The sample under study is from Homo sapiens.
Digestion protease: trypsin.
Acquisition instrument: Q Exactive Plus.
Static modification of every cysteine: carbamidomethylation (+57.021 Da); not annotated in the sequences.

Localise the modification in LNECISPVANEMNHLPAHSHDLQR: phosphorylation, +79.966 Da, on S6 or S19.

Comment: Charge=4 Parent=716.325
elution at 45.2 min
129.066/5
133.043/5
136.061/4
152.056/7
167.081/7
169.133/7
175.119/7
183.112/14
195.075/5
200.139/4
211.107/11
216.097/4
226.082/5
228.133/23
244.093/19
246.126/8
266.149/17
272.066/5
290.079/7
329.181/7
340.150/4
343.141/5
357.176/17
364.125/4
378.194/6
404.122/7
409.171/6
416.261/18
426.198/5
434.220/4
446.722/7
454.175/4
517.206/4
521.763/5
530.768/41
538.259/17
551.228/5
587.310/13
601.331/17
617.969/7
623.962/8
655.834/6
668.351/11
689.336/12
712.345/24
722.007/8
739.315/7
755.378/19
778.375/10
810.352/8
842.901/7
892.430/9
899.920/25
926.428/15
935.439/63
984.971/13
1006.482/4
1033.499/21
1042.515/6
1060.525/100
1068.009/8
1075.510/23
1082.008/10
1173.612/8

The position is S6, as in LNECIS(ph)PVANEMNHLPAHSHDLQR. Agreement with y9^2 at 530.768, y16^2 at 935.439 and y9 at 1060.525 is found for S6 but not for S19.

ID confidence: 99%
Fragment assignments:
- 133.043: imm(C(cam))
- 175.119: y1
- 200.139: a2
- 211.107: b2-NH3
- 216.097: int. NE-CO
- 226.082: int. NE-H2O
- 228.133: b2
- 244.093: int. NE
- 266.149: y4^2
- 290.079: int. EC
- 329.181: a3
- 340.150: b3-NH3
- 357.176: b3
- 364.125: int. S(ph)PV
- 378.194: y6^2
- 404.122: int. NEC
- 416.261: y3
- 446.722: y7^2
- 517.206: b4
- 521.763: y9-H2O^2
- 530.768: y9^2
- 587.310: y10^2
- 623.962: y16^3
- 655.834: y11^2
- 668.351: y5
- 689.336: y18^3
- 755.378: y6
- 778.375: y13^2
- 842.901: y14^2
- 892.430: y7
- 899.920: y15^2
- 926.428: y16-H2O^2
- 935.439: y16^2
- 984.971: y17^2
- 1033.499: y18^2
- 1042.515: y9-H2O
- 1060.525: y9
- 1068.009: y19-H3PO4^2
- 1173.612: y10